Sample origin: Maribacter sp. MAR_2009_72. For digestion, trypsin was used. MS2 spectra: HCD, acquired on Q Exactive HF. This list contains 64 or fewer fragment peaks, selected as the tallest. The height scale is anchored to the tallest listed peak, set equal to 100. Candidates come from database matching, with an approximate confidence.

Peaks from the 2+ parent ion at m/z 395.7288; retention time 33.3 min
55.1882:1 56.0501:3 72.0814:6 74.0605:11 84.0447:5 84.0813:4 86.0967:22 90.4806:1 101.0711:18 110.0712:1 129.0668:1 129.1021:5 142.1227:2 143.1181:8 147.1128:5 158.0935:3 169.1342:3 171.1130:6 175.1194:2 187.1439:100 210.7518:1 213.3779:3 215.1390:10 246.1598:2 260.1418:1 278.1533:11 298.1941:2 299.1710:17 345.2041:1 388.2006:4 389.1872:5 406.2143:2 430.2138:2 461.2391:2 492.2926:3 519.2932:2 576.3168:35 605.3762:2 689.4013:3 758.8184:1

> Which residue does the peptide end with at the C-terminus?
Residue: lysine (K).

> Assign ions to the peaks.
y1 +K (147.1128) | y2 +M (278.1533) | y3 +Q (406.2143) | y4 +L (519.2932) | y5 +G (576.3168) | y6 +L (689.4013) | y6++ (345.2041) | b2 +TL (215.1390) | y1-H2O (129.1021) | y2-H2O (260.1418) | y3-H2O (388.2006) | y3-NH3 (389.1872) | a1 (74.0605) | a2 (187.1439) | int LG-CO (143.1181) | int LG (171.1130) | int GLQ (299.1710) | int GLQM (430.2138) | immonium Q-NH3 (84.0447) | immonium K-NH3 (84.0813) | immonium L/I (86.0967) | immonium Q (101.0711)

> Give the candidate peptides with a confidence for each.
  TLGLQMK 99%

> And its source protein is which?
Carbamoyl-phosphate synthase large subunit (SAMN05192540_3443, A0A1H4TE00, Maribacter dokdonensis), residues 374 to 380 (other genes whose proteins hold it: 2).

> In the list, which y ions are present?
y1, y2, y3, y4, y5 and y6.